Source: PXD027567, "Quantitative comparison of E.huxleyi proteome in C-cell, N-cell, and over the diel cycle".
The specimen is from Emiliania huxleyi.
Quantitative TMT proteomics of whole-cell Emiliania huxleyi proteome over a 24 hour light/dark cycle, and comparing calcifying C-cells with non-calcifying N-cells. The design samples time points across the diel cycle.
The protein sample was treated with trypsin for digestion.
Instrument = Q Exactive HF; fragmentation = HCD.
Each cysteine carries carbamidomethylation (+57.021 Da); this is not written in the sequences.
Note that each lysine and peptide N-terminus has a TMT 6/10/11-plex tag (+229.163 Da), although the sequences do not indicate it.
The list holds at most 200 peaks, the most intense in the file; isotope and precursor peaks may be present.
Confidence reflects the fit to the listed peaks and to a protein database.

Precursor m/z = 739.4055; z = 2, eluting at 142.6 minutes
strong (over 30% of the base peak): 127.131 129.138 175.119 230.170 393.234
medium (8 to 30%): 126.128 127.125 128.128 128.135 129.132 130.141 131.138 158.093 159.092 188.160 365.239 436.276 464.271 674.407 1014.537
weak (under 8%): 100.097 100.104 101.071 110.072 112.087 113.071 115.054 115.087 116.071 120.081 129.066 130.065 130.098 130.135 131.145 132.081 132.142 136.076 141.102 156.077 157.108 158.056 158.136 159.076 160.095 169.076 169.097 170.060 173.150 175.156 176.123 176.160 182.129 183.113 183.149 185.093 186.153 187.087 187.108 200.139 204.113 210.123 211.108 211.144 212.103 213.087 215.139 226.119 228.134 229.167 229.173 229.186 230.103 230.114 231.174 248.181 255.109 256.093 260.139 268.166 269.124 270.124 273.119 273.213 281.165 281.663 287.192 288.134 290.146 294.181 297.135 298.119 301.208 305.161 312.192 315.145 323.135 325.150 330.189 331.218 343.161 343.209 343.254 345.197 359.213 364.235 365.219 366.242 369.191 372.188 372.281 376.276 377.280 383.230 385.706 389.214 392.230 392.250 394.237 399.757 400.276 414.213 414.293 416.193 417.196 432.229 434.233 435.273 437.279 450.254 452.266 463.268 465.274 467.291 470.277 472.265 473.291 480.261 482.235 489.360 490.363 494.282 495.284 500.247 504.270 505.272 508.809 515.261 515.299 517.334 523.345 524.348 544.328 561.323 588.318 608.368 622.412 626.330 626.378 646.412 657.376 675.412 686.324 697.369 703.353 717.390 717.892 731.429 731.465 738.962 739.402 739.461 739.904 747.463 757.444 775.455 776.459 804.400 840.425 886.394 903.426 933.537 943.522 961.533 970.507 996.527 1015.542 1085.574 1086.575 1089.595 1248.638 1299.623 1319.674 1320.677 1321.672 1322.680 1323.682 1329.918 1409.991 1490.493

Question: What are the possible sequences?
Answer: YAPITWQVDR (0.99)

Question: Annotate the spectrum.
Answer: 230.170 -> whole tag; 393.234 -> b1; 175.119 -> y1; 129.138 -> tag reporter; 127.131 -> tag reporter; 127.125 -> tag reporter; 130.141 -> tag reporter; 464.271 -> b2; 128.135 -> tag reporter; 128.128 -> tag reporter; 365.239 -> a1; 126.128 -> tag reporter; 131.138 -> tag reporter; 159.092 -> Imm-W; 129.132 -> tag reporter; 674.407 -> b4; 436.276 -> a2; 1014.537 -> y8; 158.093 -> y1-NH3; 775.455 -> b5; 288.134 -> internal-TW; 183.149 -> internal-PI-CO; 231.174 -> whole tag isotope; 1085.574 -> y9; 394.237 -> b1 isotope; 315.145 -> internal-WQ; 312.192 -> internal-PIT; 739.402 -> parent++; 561.323 -> b3; 646.412 -> a4; 273.119 -> y2-NH3; 757.444 -> b5-H2O; 136.076 -> Imm-Y; 739.904 -> parent++ isotope; 1015.542 -> y8 isotope; 130.135 -> tag reporter; 294.181 -> internal-PIT-H2O; 211.144 -> internal-PI; 112.087 -> Imm-R-NH3; 416.193 -> internal-TWQ; 260.139 -> internal-TW-CO; 465.274 -> b2 isotope; 366.242 -> a1 isotope; 101.071 -> Imm-Q; 675.412 -> b4 isotope; 776.459 -> b5 isotope; 169.097 -> internal-AP; 131.145 -> tag reporter; 200.139 -> internal-QV-CO; 804.400 -> y6; 961.533 -> b6; 176.123 -> y1 isotope; 343.161 -> internal-QVD; 215.139 -> internal-IT; 626.330 -> internal-PITWQ; 290.146 -> y2; 389.214 -> y3; 157.108 -> y1-H2O; 1086.575 -> y9 isotope; 160.095 -> Imm-W isotope; 372.188 -> y3-NH3; 933.537 -> a6; 228.134 -> internal-QV; 270.124 -> internal-TW-H2O; 703.353 -> y5; 437.279 -> a2 isotope; 141.102 -> internal-AP-CO; 747.463 -> a5; 686.324 -> y5-NH3; 500.247 -> y4-NH3; 943.522 -> b6-H2O; 996.527 -> y8-H2O; 414.213 -> internal-WQV; 132.142 -> tag reporter isotope; 515.261 -> internal-TWQV; 1089.595 -> b7; 383.230 -> internal-APIT; 417.196 -> internal-TWQ isotope

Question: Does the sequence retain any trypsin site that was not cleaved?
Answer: None.